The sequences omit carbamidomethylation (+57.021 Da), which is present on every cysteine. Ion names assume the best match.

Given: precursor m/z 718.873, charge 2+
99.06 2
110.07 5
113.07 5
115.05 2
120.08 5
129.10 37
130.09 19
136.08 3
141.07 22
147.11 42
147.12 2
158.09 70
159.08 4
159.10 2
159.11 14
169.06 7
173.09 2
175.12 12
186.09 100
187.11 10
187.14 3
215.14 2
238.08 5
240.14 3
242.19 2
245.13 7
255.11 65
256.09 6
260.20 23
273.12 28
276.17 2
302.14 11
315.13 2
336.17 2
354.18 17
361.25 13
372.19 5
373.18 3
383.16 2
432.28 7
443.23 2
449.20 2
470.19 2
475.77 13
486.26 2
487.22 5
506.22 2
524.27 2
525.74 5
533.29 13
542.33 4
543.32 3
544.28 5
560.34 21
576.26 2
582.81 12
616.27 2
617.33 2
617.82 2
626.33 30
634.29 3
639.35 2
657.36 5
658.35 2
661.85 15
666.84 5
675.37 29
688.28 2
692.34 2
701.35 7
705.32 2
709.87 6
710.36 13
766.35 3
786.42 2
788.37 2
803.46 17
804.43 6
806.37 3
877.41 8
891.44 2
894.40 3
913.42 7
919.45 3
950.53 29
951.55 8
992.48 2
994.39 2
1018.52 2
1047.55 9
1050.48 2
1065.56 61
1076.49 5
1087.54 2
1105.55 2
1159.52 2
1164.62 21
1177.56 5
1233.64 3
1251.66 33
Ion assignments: 147.11 [y1 +K], 260.20 [y2 +L], 361.25 [y3 +T], 432.28 [y4 +A], 560.34 [y5 +Q], 675.37 [y6 +D], 803.46 [y7 +K], 950.53 [y8 +F], 475.77 [y8++], 1065.56 [y9 +D], 533.29 [y9++], 1164.62 [y10 +V], 582.81 [y10++], 1251.66 [y11 +S], 626.33 [y11++], 661.85 [y12++ +A], 186.09 [b2 +NA], 273.12 [b3 +S], 372.19 [b4 +V], 487.22 [b5 +D], 634.29 [b6 +F], 877.41 [b8 +KD], 1076.49 [b10 +QA], 1177.56 [b11 +T], 129.10 [y1-H2O], 130.09 [y1-NH3], 242.19 [y2-H2O], 542.33 [y5-H2O], 543.32 [y5-NH3], 657.36 [y6-H2O], 658.35 [y6-NH3], 1047.55 [y9-H2O], 524.27 [y9-H2O++], 1233.64 [y11-H2O], 617.33 [y11-H2O++], 617.82 [y11-NH3++], 169.06 [b2-NH3], 255.11 [b3-H2O], 256.09 [b3-NH3], 354.18 [b4-H2O], 470.19 [b5-NH3], 616.27 [b6-H2O], 373.18 [b7-NH3++], 158.09 [a2], 245.13 [a3], 709.87 [prec-H2O++], 710.36 [prec-NH3++], 141.07 [int AS-H2O], 159.08 [int AS], 159.11 [int SV-CO], 173.09 [int AT], 187.11 [int SV], 187.14 [int TL-CO], 215.14 [int TL], 276.17 [int FK], 302.14 [int SVD], 443.23 [int KDQA], 449.20 [int SVDF], 506.22 [int DFKD], 120.08 [Imm-F]
Candidates:
1. NASVDFKDQATLK [almost certain, 99%]
Modified residues: none | Calculated mass: 1435.7307 Da | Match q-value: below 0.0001 | Taxon: Myxococcus xanthus

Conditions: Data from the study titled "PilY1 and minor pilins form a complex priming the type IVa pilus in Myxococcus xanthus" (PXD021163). The sample derives from Myxococcus xanthus DK 1622. The sample: strain: DK1622 derivative. The digest was prepared with trypsin. Which instrument? Q Exactive.